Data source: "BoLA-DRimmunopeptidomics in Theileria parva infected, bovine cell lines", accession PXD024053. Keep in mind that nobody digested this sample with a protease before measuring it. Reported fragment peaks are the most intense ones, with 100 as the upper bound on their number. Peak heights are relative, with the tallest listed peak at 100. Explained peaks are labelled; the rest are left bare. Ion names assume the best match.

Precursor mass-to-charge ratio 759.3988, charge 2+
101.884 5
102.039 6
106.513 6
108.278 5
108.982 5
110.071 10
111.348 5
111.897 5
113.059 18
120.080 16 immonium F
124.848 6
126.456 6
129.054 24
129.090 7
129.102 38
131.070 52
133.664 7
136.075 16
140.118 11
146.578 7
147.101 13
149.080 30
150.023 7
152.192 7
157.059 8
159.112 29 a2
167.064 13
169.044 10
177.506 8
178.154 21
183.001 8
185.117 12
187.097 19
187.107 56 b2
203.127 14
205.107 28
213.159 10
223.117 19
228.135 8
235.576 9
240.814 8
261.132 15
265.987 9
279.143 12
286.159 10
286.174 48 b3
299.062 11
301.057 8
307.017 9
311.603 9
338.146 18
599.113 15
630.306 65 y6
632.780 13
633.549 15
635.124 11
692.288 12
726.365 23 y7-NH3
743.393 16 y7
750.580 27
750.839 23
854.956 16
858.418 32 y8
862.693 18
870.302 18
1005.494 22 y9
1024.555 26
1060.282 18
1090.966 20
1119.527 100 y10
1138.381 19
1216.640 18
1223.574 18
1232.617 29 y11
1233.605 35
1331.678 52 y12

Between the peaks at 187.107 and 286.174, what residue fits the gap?
Difference 99.067, in line with valine (V) (residue mass 99.068).

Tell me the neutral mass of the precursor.
It is 1516.783 Da, since (m/z − 1.00728) × 2 gives that value.

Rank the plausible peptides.
SVVINFDLPVDKDG
Estimated confidence: very strong

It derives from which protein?
ATP-dependent RNA helicase DDX19A (DDX19A, Q3ZBV2), residues 402 to 415 (other genes whose proteins hold it: 1).

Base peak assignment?
m/z 1119.527 represents y10, namely the last 10 residues (NFDLPVDKDG), charge 1+.